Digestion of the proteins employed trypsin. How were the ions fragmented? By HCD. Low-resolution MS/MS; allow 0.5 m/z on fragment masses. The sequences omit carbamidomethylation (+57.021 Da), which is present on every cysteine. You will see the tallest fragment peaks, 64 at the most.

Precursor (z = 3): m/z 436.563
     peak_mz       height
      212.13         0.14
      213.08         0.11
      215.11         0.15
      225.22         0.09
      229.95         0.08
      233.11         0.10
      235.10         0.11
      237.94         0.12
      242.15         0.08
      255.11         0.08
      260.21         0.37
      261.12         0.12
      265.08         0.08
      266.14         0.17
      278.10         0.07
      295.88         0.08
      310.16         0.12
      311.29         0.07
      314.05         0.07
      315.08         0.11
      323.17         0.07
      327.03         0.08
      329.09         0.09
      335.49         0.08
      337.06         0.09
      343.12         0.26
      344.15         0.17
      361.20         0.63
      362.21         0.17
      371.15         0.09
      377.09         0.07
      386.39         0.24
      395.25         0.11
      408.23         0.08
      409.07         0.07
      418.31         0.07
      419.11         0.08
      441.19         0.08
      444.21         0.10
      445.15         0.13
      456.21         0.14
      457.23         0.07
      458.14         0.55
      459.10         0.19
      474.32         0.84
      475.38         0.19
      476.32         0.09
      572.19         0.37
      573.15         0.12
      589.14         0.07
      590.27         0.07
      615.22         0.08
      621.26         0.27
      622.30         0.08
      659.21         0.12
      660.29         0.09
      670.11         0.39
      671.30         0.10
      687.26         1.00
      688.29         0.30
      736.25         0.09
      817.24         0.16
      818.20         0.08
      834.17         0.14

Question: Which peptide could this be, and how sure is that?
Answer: RWDNDFLTIK
Probability: 99%

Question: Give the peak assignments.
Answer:
260.21 → y2
361.20 → y3
621.26 → y5
343.12 → b2
458.14 → b3
572.19 → b4
687.26 → b5
242.15 → y2-H2O
456.21 → y4-H2O
441.19 → b3-NH3
474.32 → y4 or b7(2+)
362.21 → y3 M+1
459.10 → b3 M+1
573.15 → b4 M+1
622.30 → y5 M+1
688.29 → b5 M+1

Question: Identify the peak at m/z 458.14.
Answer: It is b3 at m/z 458.14: the first 3 residues (RWD), charge 1+.

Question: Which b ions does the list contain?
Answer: b2, b3, b4 and b5.

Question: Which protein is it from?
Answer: scyllo-inositol 2-dehydrogenase (NADP(+)) IolW (iolW, O32223), residues 134 to 143.